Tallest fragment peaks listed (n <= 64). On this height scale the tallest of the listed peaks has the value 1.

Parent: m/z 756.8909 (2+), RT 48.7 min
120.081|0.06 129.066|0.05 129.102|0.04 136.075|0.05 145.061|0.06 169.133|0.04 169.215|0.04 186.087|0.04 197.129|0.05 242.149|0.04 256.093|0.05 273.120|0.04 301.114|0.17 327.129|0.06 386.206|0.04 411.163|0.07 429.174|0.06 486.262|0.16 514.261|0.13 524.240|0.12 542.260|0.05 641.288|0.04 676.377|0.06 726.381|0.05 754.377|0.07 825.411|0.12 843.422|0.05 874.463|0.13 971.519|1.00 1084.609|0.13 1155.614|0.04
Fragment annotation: 874.463 = y(8) | 971.519 = y(9) +P | 486.262 = y(9) 2+ | 1084.609 = y(10) +L | 129.066 = b(2) +GA | 301.114 = b(4) +N(deam)G | 429.174 = b(6) +GA | 542.260 = b(7) +L | 129.102 = y(1)-H2O | 411.163 = b(6)-H2O | 524.240 = b(7)-H2O | 273.120 = a(4) | 514.261 = a(7) | 186.087 = internal GGA | 242.149 = internal GAL
Suggested sequence: GAN(deam)GGALPPDMSLLAK (confidence 0.85)
Modified residues: deamidation on N3
Precursor error: +1.2 ppm
Intensity explained: 72%
Bonds covered: 5 of 15
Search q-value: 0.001
From protein: Cytochrome c1 (CCNA_00507, A0A0H3C704)
Precursor neutral mass: 1511.767 Da

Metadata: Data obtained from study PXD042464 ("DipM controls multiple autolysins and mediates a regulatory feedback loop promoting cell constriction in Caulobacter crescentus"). Species of origin: Caulobacter vibrioides. The sample: strain: NA1000 derivative; material: cells; extract: anti-FLAG co-immunoprecipitation after formaldehyde crosslinking. Protein cleavage by trypsin. How were the spectra acquired? On Q Exactive Plus, using HCD.